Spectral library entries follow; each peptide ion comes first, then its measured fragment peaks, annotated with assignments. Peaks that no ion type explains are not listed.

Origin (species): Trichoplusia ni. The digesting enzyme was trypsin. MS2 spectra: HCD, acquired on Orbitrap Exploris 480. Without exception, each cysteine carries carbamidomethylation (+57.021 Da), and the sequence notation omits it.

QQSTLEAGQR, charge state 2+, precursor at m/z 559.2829
'129.0668','20.7'[int. AG] '158.0936','3.0'[y1-NH3]
'175.1201','17.7'[y1] '186.0890','2.0'[int. GQ]
'187.1457','4.4'[int. TL-CO] '215.1405','3.8'[int. TL]
'229.1301','2.7'[a2] '239.1152','22.6'[b2-H2O]
'240.0993','38.3'[b2-NH3] '243.1359','3.1'[int. LE]
'257.1259','12.1'[b2] '286.1529','2.6'[y2-NH3]
'303.1811','3.3'[y2] '326.1478','8.1'[b3-H2O]
'327.1308','7.7'[b3-NH3] '343.1758','3.1'[y3-NH3]
'344.1592','1.9'[b3] '360.2009','18.7'[y3]
'414.2138','5.0'[y4-NH3] '427.1971','2.2'[b4-H2O]
'428.1813','4.7'[b4-NH3] '431.2387','48.4'[y4]
'486.2538','3.4'[y9-H2O²⁺] '540.2818','2.7'[b5-H2O]
'543.2549','2.4'[y5-NH3] '550.2816','96.4'[prec-H2O²⁺]
'669.3268','5.4'[b6-H2O] '673.3666','44.6'[y6]
'756.4099','2.2'[y7-H2O] '774.4151','32.6'[y7]
'843.4412','4.2'[y8-H2O] '861.4472','100.0'[y8]
'972.4858','5.6'[y9-NH3] '989.5121','6.4'[y9]
ID confidence: near certain, 99%

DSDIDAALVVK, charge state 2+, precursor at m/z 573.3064
'129.1032','14.9'[y1-H2O] '130.0874','11.1'[y1-NH3]
'147.1139','17.1'[y1] '175.0726','53.1'[a2]
'185.0570','44.0'[b2-H2O] '185.1300','2.0'[int. AL]
'187.0732','2.2'[int. DA] '201.1246','29.1'[int. DI-CO]
'203.0675','33.0'[b2] '213.1615','3.6'[int. LV]
'229.1193','10.2'[int. DI] '246.1827','25.6'[y2]
'256.1672','6.9'[int. AAL] '258.1101','21.0'[int. DAA]
'284.1992','3.7'[int. ALV] '300.0844','63.4'[b3-H2O]
'300.1572','2.9'[int. IDA] '318.0952','62.0'[b3]
'327.2424','2.3'[y3-H2O] '344.1481','3.4'[int. DID]
'345.2518','20.3'[y3] '355.2356','7.0'[int. AALV]
'371.1946','36.1'[int. IDAA] '403.1863','4.3'[a4]
'415.1854','3.6'[int. DIDA] '431.1791','2.8'[b4]
'458.3370','11.7'[y4] '529.3746','15.0'[y5]
'600.4119','29.6'[y6] '715.4400','100.0'[y7]
'828.5246','26.0'[y8] '943.5510','27.7'[y9]
ID confidence: near certain, 99%

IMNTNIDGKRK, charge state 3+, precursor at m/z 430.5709
'129.1033','28.5'[y1-H2O] '147.1134','19.8'[y1]
'188.1042','25.7'[int. NT-CO] '216.0995','48.9'[int. NT]
'217.1381','100.0'[a2] '218.0969','11.2'[int. MN-CO]
'246.0924','32.1'[int. MN] '303.2156','13.2'[y2]
'330.1429','15.1'[int. NTN] '457.2652','12.2'[y8-H2O²⁺]
'457.7612','21.4'[y8-NH3²⁺] '466.2737','28.4'[y8²⁺]
'488.3334','55.6'[y4] '514.2881','24.0'[y9-H2O²⁺]
'514.7840','31.6'[y9-NH3²⁺] '523.2947','85.4'[y9²⁺]
'580.3048','32.0'[y10-NH3²⁺] '585.3513','13.0'[y5-H2O]
'586.3318','13.9'[y5-NH3] '588.8134','68.5'[y10²⁺]
'603.3605','79.8'[y5] '716.4465','37.7'[y6]
'813.4637','12.9'[y7-NH3] '830.4918','57.6'[y7]
'931.5402','27.9'[y8] '1045.5846','23.8'[y9]
ID confidence: near certain, 99%